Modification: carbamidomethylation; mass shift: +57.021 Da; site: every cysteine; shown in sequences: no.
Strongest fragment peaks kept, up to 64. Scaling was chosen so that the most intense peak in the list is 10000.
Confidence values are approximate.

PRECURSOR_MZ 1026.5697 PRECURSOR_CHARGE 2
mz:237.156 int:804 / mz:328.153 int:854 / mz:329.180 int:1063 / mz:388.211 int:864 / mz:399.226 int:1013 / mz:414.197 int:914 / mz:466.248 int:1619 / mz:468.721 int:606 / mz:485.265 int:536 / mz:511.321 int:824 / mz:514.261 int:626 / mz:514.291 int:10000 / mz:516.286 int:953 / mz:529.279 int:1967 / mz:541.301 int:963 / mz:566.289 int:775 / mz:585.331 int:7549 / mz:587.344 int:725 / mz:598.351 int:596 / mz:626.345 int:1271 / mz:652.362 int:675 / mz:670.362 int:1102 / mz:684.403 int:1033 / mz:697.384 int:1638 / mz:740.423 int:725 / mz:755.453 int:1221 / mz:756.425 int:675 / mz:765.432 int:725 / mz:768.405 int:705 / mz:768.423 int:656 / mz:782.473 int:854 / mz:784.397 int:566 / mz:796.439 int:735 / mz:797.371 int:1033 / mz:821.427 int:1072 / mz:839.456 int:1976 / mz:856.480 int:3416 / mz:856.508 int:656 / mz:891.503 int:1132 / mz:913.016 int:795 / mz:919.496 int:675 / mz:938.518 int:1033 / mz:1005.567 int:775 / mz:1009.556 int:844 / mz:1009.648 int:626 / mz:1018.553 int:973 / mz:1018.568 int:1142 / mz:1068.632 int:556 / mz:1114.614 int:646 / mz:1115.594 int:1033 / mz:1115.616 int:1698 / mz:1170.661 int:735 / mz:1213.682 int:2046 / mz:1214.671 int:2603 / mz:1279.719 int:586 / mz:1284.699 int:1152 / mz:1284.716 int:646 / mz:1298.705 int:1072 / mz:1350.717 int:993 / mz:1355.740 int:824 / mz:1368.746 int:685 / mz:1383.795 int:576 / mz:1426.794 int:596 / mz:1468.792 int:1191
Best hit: DLLAGGVAAAVSK(+43.01)TAVAPIER (confidence 0.85) / something else (confidence 0.15)
PTMs: carbamylation on K13 | Calculated mass: 2051.1375 Da | Precursor error: -6.2 ppm | Share of listed intensity explained: 49% | Cleavages seen: 9 of 20 | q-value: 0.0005 | Residues whose order the peaks leave open: D1-V7, S12-K13, T14-A15, P18-R21
Annotation:
* 329.18 = internal-AAVS
* 399.23 = y3-H2O
* 514.29 = y4
* 585.33 = y5
* 598.35 = a7
* 626.35 = b7
* 684.40 = y6
* 697.38 = b8
* 740.42 = a9
* 768.42 = b9
* 839.46 = b10
* 856.48 = y8
* 938.52 = b11
* 1009.56 = y9-H2O
* 1114.61 = y10
* 1213.68 = y11
* 1284.72 = y12
* 1350.72 = b15-H2O
* 1355.74 = y13
* 1368.75 = b15
* 1426.79 = y14

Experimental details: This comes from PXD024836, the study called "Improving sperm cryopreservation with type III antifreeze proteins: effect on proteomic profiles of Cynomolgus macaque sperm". Recorded for this sample: organism: Macaca fascicularis; material: sperm. Proteins were cut into peptides with trypsin. Acquired on timsTOF Pro.